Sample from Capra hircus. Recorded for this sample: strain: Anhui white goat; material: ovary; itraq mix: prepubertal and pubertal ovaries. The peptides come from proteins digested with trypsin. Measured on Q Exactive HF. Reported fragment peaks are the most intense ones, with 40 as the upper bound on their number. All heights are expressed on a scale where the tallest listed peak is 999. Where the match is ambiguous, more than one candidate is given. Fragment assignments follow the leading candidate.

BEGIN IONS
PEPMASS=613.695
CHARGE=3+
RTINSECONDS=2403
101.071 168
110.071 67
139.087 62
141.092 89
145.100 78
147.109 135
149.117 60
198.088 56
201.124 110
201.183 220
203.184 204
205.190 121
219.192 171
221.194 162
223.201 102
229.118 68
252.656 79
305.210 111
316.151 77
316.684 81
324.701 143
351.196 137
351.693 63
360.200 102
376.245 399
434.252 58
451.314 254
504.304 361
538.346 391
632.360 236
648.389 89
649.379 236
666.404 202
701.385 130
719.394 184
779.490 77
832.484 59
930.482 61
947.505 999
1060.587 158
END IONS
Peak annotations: imm. Q = 101.071, int. SL = 201.124, int. LD = 229.118, whole tag = 305.210, int. SLD = 316.151, y3-H2O++ = 324.701, b1+ = 376.245, y1+ = 451.314, b2+ = 504.304, y2+ = 538.346, b3+ = 632.360, y3-H2O+ = 648.389, y3-NH3+ = 649.379, y3+ = 666.404, b4-H2O+ = 701.385, b4+ = 719.394, y4+ = 779.490, b5+ = 832.484, b6-NH3+ = 930.482, b6+ = 947.505, b7+ = 1060.587
Assignment: (itraq8)-AQQSLDLIQSK(itraq8) (0.99)
PTMs: an iTRAQ 8-plex tag on the N-terminus and an iTRAQ 8-plex tag on K11
Intensity explained: 69%
Cleavages seen: 10 of 10
Measured neutral mass: 1838.063 Da